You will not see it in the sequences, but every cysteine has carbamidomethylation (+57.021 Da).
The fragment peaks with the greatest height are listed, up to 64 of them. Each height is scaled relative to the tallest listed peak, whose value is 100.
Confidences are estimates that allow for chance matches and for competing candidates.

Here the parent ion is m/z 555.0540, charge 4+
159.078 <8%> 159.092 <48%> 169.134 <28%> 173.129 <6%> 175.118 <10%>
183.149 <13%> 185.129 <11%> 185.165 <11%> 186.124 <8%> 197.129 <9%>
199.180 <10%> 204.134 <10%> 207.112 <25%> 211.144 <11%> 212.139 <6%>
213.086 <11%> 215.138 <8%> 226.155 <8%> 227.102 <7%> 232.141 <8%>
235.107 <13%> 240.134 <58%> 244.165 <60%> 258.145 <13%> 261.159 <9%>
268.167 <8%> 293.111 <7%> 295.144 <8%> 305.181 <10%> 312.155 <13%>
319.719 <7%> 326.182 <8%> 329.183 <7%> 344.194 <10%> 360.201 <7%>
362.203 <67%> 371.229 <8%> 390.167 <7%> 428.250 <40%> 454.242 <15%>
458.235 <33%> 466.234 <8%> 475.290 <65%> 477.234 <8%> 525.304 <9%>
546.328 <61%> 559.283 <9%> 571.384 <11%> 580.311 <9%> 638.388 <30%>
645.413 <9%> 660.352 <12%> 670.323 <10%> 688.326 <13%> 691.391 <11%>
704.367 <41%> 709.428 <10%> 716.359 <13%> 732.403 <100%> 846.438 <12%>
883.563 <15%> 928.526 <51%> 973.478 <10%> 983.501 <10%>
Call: KEIGPIATPDVLHWTDSLPK (99%)
Formula: C102H161N25O30; Calculated monoisotopic mass: 2216.1841 Da; Mass error: +1.2 ppm; Intensity explained: 32%; Backbone bonds with an ion: 11 of 19; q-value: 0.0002; Residues whose order the peaks leave open: K1-E2, P9-L12, T15-L18, P19-K20
Interpreted peaks: 159.092 = imm. W, 226.155 = y2-H2O, 240.134 = b2-H2O, 244.165 = y2, 258.145 = b2, 268.167 = int IGP, 312.155 = int PDV, 371.229 = b3, 428.250 = b4, 525.304 = b5, 638.388 = b6, 660.352 = y6, 704.367 = y12++, 709.428 = b7, 846.438 = y7, 983.501 = y8

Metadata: Digestion protease: trypsin. The measurements used Q Exactive HF as the mass spectrometer and HCD for fragmentation.